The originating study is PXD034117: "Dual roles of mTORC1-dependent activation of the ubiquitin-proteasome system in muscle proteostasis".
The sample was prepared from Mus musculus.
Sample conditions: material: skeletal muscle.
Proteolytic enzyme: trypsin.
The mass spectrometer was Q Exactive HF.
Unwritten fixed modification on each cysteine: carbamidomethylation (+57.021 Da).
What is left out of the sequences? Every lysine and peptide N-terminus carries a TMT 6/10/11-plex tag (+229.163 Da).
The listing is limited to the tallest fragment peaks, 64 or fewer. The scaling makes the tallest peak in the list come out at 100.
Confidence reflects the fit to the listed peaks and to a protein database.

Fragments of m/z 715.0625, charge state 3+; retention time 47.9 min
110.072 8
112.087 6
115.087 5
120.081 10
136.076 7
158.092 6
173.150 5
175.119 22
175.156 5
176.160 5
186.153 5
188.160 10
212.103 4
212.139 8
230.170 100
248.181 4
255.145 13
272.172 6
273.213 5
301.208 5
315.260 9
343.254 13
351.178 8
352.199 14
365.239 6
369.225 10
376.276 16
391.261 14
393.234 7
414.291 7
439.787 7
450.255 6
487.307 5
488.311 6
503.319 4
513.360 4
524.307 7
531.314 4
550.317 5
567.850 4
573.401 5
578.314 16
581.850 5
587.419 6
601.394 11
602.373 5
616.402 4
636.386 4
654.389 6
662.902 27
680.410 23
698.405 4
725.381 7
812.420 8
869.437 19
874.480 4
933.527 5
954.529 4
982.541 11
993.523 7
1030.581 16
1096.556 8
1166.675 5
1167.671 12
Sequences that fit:
1. YGQFSGLNPGGRPITPPR (99%)
Modifications: only the fixed ones; Calculated monoisotopic mass: 2142.1537 Da; Precursor error: +5.6 ppm; Explained intensity: 54%; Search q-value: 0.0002; Protein: Serine/threonine-protein phosphatase PP1-alpha catalytic subunit (Ppp1ca, P62137); Location: 306-323; Order taken from the database: L7-N8, P9-R12, P13-T15
Marked peaks: 112.087 imm(R-NH3) | 120.081 imm(F) | 136.076 imm(Y) | 158.092 y1-NH3 | 175.119 y1 | 212.103 int. PGG | 230.170 tag ion | 255.145 y2-NH3 | 272.172 y2 | 352.199 y3-NH3 | 365.239 a1 | 369.225 y3 | 393.234 b1 | 450.255 b2 | 524.307 y10++ | 550.317 a3 | 578.314 b3 | 680.410 y6 | 725.381 b4 | 812.420 b5 | 869.437 b6 | 933.527 y9-NH3 | 1030.581 y10-NH3 | 1096.556 b8